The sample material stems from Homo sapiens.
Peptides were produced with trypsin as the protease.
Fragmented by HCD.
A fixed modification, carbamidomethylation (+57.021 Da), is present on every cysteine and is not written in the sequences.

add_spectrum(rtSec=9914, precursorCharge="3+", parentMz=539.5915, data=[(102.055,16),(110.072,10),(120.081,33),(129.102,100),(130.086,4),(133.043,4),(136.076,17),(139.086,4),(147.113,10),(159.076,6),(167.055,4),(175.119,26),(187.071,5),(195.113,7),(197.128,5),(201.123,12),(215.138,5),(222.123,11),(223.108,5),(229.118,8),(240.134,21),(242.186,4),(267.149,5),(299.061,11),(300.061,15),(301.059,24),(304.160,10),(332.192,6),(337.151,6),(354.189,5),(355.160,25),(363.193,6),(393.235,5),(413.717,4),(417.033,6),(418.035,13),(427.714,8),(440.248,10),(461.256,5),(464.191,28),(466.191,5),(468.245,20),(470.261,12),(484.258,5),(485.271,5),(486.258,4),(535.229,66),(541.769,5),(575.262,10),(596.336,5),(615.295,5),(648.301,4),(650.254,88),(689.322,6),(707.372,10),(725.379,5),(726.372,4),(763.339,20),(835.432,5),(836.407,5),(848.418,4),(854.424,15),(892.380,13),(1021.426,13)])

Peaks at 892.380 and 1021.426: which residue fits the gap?
The spacing comes out at 129.046. That corresponds to glutamate (E), residue mass 129.043.

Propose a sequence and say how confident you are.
{"[Gln->pyro-Glu]-QKDLKEELDACER": "near certain, 99%"}

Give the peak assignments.
ion	m/z
imm(E)	102.055
imm(C(cam))	133.043
DA-CO internal	159.076
y(1)	175.119
DA internal	187.071
DL-CO internal	201.123
b(2)-H2O	222.123
b(2)-NH3	223.108
DL internal	229.118
b(2)	240.134
LK internal	242.186
y(2)	304.160
b(3)-H2O	337.151
b(6)-H2O(2+)	354.189
b(3)	355.160
b(6)(2+)	363.193
b(7)(2+)	427.714
a(4)	440.248
y(3)	464.191
b(4)	468.245
b(8)(2+)	484.258
DLKE internal	486.258
y(4)	535.229
b(9)(2+)	541.769
y(9)(2+)	575.262
b(5)	596.336
b(11)-H2O(2+)	648.301
y(5)	650.254
y(11)(2+)	689.322
b(6)-H2O	707.372
b(6)	725.379
y(6)	763.339
b(7)-H2O	836.407
b(7)	854.424
y(7)	892.380
y(8)	1021.426